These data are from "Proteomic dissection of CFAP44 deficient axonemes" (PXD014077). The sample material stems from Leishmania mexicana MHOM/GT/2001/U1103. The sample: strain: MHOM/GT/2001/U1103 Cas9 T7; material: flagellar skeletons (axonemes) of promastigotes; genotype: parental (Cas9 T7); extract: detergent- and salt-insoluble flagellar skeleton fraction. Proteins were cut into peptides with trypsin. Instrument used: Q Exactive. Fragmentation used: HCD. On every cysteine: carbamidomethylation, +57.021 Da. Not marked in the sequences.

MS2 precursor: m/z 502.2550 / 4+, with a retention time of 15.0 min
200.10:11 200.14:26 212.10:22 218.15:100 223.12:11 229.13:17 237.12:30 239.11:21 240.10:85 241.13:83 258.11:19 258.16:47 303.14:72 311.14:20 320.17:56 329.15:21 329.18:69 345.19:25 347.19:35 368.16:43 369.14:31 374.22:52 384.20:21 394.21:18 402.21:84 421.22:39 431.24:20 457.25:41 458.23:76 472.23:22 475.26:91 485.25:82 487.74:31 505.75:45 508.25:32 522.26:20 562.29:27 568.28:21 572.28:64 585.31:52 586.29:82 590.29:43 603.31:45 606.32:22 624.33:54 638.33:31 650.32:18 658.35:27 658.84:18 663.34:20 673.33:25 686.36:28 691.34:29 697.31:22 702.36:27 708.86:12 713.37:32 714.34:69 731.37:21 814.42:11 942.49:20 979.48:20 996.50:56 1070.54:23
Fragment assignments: 200.10 -> int(AQ), 200.14 -> y2-H2O, 218.15 -> y2, 240.10 -> int(QE-H2O), 241.13 -> b2-NH3, 258.11 -> int(QE), 258.16 -> b2, 311.14 -> int(QEA-H2O), 320.17 -> int(YR), 329.15 -> int(QEA), 329.18 -> y3-H2O, 345.19 -> b3, 347.19 -> y3, 374.22 -> a4, 384.20 -> b4-H2O, 394.21 -> int(PPAQ), 402.21 -> b4, 421.22 -> int(TYR), 457.25 -> y4-H2O, 458.23 -> y4-NH3, 475.26 -> y4, 485.25 -> b5-H2O, 505.75 -> b9(2+), 508.25 -> int(STYR), 522.26 -> int(PPAQQ), 562.29 -> a6, 572.28 -> b6-H2O, 585.31 -> y5-H2O, 586.29 -> y5-NH3, 590.29 -> b6, 603.31 -> y5, 638.33 -> b12(2+), 650.32 -> int(PPAQQQ), 658.35 -> y11(2+), 663.34 -> a7, 673.33 -> b7-H2O, 691.34 -> b7, 702.36 -> b13(2+), 708.86 -> y12(2+), 713.37 -> y6-H2O, 714.34 -> y6-NH3, 731.37 -> y6, 979.48 -> y9-NH3, 996.50 -> y9
Best match: TRSGTSTYRPPAQQQEAK 99%
Chemical formula: C83H136N28O30
Calculated mass: 2004.9977 Da
Intensity explained: 78%
Backbone bonds with an ion: 11 of 17
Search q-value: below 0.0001
Organism: Leishmania mexicana
Observed mass: 2004.991 Da
Order not shown by the fragments: T1-R2, T5-S6, Y8-R9, P10-A12, A17-K18